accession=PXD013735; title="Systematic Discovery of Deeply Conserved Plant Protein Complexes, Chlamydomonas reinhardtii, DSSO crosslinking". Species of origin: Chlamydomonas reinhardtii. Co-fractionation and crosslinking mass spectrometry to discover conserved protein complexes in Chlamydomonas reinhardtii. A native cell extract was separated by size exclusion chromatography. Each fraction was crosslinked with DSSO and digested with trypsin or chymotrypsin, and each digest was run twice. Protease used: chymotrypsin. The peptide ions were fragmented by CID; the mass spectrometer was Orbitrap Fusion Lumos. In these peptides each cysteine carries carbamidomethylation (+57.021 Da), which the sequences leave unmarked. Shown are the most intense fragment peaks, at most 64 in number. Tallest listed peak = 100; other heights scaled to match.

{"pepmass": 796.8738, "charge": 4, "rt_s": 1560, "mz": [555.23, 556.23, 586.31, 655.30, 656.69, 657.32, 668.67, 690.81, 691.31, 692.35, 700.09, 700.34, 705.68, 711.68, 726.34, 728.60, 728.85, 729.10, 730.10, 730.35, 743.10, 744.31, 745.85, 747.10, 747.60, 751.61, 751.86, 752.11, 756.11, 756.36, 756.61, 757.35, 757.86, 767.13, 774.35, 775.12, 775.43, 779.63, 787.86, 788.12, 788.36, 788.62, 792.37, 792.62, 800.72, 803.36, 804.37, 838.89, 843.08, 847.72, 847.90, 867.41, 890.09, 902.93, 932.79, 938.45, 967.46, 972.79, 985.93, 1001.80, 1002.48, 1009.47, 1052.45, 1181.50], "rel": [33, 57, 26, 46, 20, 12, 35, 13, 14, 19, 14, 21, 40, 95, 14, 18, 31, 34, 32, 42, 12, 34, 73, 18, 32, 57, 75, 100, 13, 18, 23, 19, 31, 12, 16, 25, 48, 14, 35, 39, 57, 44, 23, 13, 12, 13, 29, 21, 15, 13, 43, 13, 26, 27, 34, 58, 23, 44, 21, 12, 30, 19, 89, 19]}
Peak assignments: b11 2+ 655.30, y16 3+ 668.67, b12 2+ 690.81, b12 2+ 13C 691.31, y17 3+ 711.68, b13 2+ 726.34, y23 4+ 728.60, y23 4+ 13C 728.85, y23 4+ 13C2 729.10, y11 2+ 745.85, b7-H2O 756.36, y24 4+ 757.35, y25 4+ 775.12, p-H2O 4+ 792.37, p-NH3 4+ 792.62, y12 2+ 803.36, y19 3+ 804.37, b15-H2O 2+ 838.89, b21 3+ 843.08, b15 2+ 847.90, y13 2+ 867.41, y21 3+ 890.09, y14 2+ 902.93, y22 3+ 932.79, y15 2+ 938.45, b17-H2O 2+ 967.46, b24 3+ 972.79, b25 3+ 1001.80, y24 3+ 1009.47, b9 1052.45, b10 1181.50
Proposed peptide: SADDKKEYDEKAAKDKERYQKEMESY
ID confidence: very strong, 99%
Close rivals: none
Elemental formula: C135H210N36O51S | Calculated mass: 3183.4666 Da | Precursor error: -0.2 ppm | Matched intensity: 48% | Backbone bonds with an ion: 16 of 25 | From protein: Uncharacterized protein (CHLRE_06g261450v5, A8HXE1) | Residues: 103-128 | Species: Chlamydomonas reinhardtii | Neutral mass: 3183.466 Da